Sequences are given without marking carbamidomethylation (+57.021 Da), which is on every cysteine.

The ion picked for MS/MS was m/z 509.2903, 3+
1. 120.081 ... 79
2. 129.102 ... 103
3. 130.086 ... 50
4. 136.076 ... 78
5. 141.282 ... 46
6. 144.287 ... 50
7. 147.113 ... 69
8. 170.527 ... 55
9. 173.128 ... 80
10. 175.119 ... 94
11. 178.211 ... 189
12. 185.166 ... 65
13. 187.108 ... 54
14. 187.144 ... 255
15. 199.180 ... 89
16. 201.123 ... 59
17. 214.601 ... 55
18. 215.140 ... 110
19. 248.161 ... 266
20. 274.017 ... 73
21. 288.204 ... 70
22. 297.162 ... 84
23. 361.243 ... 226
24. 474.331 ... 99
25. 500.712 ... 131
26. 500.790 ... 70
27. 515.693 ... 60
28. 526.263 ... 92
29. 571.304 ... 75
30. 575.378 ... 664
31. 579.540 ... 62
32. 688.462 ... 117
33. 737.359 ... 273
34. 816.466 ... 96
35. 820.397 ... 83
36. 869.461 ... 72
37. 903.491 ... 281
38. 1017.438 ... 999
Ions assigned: 147.113 (y1), 248.161 (y2), 361.243 (y3), 474.331 (y4), 575.378 (y5), 688.462 (y6), 215.140 (b2), 526.263 (b5), 737.359 (b7), 129.102 (y1-H2O), 130.086 (y1-NH3), 820.397 (b8-H2O), 187.144 (a2)
Peptide: ITHSSPNTITILTK 99%
PTMs: none | Error: -1.4 ppm | Share of listed intensity explained: 44% | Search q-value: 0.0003 | Measured neutral mass: 1524.849 Da | Order taken from the database: I1-T2, H3-S5, P6-N7

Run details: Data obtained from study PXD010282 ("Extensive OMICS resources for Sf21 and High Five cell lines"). The study's record names Spodoptera frugiperda and Trichoplusia ni. Conditions of this sample: strain: High Five; material: cells; extract: tryptic peptides, high pH reversed-phase prefractionated; method: MaxQuant Andromeda peak list, HCD FTMS. The digesting enzyme was trypsin. Fragment m/z values are singly charged equivalents where a charge could be assigned, and as recorded otherwise.